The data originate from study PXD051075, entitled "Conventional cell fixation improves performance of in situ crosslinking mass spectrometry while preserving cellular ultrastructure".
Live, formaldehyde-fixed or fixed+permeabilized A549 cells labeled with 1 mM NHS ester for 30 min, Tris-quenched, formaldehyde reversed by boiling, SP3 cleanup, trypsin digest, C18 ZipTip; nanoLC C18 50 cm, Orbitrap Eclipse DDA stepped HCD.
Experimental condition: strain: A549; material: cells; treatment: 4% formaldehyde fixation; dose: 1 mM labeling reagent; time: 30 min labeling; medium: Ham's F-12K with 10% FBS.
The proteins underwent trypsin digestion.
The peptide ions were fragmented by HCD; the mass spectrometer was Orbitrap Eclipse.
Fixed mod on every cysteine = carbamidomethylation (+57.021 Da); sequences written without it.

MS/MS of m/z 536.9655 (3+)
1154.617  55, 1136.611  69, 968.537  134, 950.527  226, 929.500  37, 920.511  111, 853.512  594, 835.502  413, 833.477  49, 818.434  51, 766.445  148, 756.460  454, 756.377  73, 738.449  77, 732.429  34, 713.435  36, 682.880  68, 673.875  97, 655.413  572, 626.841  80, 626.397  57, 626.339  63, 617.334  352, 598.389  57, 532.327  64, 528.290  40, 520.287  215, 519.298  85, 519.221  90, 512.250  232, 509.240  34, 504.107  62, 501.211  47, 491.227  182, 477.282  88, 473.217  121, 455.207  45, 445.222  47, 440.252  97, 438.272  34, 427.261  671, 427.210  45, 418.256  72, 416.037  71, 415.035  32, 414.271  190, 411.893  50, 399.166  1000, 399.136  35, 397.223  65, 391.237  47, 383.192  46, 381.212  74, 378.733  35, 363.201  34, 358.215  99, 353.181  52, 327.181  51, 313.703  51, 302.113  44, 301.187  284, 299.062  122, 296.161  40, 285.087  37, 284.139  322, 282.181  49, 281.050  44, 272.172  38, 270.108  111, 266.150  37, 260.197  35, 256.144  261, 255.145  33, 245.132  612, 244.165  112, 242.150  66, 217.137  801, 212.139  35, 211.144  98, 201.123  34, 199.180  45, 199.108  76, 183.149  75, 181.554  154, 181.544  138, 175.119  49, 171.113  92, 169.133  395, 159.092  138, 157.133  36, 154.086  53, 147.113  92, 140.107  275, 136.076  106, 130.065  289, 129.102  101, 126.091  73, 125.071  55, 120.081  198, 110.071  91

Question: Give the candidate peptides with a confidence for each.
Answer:
* IMLPWDPTGK(+56.03)IGPK | 0.90

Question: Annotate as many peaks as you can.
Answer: y1-H2O 129.102, y1 147.113, imm(W) 159.092, internal IG 171.113, internal LP-CO 183.149, internal PT 199.108, internal LP 211.144, a2 217.137, internal GK(+56.03) 242.150, y2 244.165, b2 245.132, internal PW-CO 256.144, internal PW 284.139, y3 301.187, internal WD 302.113, b3 358.215, y7^2 378.733, internal LPW 397.223, internal PWD 399.166, y4 414.271, y8-H2O^2 418.256, y8^2 427.261, internal PTGK(+56.03) 440.252, internal LPWD 512.250, y5 598.389, y11-H2O^2 617.334, y11^2 626.339, y11^2 13C 626.841, y6 655.413, y12-H2O^2 673.875, y12^2 682.880, y7-H2O 738.449, b6 756.377, y7 756.460, y8-H2O 835.502, y8 853.512, y9-H2O 950.527, y9 968.537, y10-H2O 1136.611, y10 1154.617

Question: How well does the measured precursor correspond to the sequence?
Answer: The error is +0.1 ppm, given a calculated m/z of 536.9655.